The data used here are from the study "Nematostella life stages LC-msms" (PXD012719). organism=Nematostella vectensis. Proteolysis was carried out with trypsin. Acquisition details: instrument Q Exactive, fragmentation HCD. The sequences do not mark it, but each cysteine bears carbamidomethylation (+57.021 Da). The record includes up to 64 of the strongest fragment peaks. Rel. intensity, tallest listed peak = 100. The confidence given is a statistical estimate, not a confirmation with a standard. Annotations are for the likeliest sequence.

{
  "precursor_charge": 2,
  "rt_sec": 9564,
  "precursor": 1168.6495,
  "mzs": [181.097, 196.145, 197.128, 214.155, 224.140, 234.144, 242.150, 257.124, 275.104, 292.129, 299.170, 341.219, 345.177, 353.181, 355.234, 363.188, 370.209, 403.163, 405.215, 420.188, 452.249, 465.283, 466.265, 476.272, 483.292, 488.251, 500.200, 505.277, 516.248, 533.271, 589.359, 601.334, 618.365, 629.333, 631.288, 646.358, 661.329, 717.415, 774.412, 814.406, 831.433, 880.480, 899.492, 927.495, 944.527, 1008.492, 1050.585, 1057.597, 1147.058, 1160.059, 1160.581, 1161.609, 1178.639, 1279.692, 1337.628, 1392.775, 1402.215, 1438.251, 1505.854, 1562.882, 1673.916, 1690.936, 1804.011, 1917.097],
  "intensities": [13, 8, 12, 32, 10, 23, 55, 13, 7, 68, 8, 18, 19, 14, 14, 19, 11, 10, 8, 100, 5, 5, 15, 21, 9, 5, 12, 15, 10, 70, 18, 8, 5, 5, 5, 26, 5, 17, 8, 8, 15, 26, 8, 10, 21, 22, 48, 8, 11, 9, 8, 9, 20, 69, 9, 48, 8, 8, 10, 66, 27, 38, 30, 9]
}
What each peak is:
  234.144 y2+ +SK
  363.188 y3+ +E
  476.272 y4+ +L
  589.359 y5+ +L
  717.415 y6+ +Q
  880.480 y7+ +Y
  1050.585 y9+ +GL
  1178.639 y10+ +Q
  1279.692 y11+ +T
  1392.775 y12+ +I
  1505.854 y13+ +L
  1562.882 y14+ +G
  1690.936 y15+ +Q
  1804.011 y16+ +I
  1917.097 y17+ +I
  292.129 b2+ +YQ
  420.188 b3+ +Q
  533.271 b4+ +I
  646.358 b5+ +I
  774.412 b6+ +Q
  831.433 b7+ +G
  944.527 b8+ +L
  1057.597 b9+ +I
  345.177 y3-H2O+
  1161.609 y10-NH3+
  1673.916 y15-NH3+
  275.104 b2-NH3+
  403.163 b3-NH3+
  516.248 b4-NH3+
  629.333 b5-NH3+
  814.406 b7-NH3+
  927.495 b8-NH3+
  505.277 a4+
  618.365 a5+
  214.155 QI-CO internal
  242.150 QI internal
  257.124 QQ internal
  299.170 IQG internal
  355.234 QII internal
  370.209 QQI internal
  405.215 LYQ internal
  483.292 QQII internal
Rank 1: YQQIIQGLITQGLYQLLESK
Confidence: 99%
Not ruled out: none found
Theoretical neutral mass: 2335.2787 Da
Precursor mass error: +2.4 ppm
Share of listed intensity explained: 83%
Bond coverage: 16 of 19
Protein match: V-type proton ATPase subunit E (NEMVEDRAFT_v1g237075, A7SAS6)
Protein positions: 112-131
Taxon: Nematostella vectensis